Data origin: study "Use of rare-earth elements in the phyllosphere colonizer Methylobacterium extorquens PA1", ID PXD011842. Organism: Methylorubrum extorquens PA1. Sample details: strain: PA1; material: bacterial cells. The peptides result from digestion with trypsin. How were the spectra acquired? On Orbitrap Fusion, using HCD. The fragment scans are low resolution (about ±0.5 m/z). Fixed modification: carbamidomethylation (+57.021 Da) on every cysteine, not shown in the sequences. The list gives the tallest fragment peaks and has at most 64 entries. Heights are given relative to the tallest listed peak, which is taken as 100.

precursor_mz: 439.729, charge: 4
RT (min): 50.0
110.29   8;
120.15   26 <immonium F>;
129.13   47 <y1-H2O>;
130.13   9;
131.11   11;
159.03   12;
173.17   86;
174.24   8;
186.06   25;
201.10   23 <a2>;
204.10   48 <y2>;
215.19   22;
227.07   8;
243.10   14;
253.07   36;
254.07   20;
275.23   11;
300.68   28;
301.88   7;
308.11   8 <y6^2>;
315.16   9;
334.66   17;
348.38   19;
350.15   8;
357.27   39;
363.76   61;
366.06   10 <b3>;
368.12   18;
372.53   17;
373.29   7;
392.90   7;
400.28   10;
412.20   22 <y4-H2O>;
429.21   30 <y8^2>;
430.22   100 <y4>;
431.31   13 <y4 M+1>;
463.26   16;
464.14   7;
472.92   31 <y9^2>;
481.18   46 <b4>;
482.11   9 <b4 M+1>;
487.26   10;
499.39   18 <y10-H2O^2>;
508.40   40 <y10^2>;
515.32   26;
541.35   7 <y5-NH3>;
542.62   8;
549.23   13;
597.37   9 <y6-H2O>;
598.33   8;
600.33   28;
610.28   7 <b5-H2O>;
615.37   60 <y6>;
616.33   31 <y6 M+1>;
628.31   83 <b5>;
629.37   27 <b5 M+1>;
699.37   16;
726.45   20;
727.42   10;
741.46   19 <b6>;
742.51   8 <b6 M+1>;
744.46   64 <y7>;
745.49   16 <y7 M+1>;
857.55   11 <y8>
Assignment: IDHDFIASLEGKPEGK (very high)
Molecular formula: C78H122N20O26; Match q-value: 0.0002; From protein: Formate--tetrahydrofolate ligase (fhs, A9VZT0); Residues: 40-55; Species: Methylorubrum extorquens; Observed mass: 1754.887 Da